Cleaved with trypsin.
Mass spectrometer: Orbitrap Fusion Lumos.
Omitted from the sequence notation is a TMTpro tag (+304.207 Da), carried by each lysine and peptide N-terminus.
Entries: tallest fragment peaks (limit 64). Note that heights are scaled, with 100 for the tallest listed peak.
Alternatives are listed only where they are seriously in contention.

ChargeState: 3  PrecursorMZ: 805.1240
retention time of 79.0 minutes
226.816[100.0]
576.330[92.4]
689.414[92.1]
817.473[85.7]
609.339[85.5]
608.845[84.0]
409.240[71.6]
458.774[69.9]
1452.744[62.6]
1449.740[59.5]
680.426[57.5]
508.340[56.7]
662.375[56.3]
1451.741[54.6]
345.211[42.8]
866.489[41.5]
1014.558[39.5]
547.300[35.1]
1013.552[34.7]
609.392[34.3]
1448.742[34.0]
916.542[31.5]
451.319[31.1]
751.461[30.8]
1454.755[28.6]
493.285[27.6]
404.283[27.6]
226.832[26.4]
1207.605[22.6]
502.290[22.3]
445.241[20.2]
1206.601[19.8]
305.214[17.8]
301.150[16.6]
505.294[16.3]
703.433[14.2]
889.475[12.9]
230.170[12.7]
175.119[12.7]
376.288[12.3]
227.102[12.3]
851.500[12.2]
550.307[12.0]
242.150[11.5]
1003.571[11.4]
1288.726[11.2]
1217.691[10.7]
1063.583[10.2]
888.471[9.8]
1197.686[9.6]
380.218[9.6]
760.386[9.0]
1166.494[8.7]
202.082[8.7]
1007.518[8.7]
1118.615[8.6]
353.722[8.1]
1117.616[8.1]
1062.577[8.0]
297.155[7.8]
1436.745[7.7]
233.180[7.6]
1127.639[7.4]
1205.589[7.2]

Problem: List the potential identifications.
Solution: EAAIQVSNVAIFN[Deamidated]AATGK
Est. probability: 99%

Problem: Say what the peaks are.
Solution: 301.150 int VSN, 305.214 tag ion, 451.319 y1, 505.294 b2, 508.340 y2, 576.330 b3, 609.392 y3, 680.426 y4, 689.414 b4, 751.461 y5, 817.473 b5, 866.489 y6, 916.542 b6, 1003.571 b7, 1013.552 y7, 1014.558 y7 isotope, 1117.616 b8, 1118.615 b8 isotope, 1197.686 y9

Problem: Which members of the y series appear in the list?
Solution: y1, y2, y3, y4, y5, y6, y7 and y9.

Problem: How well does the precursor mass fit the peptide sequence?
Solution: The computed m/z is 805.1243; the error is therefore -0.3 ppm.

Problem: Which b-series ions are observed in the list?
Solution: b2, b3, b4, b5, b6, b7 and b8.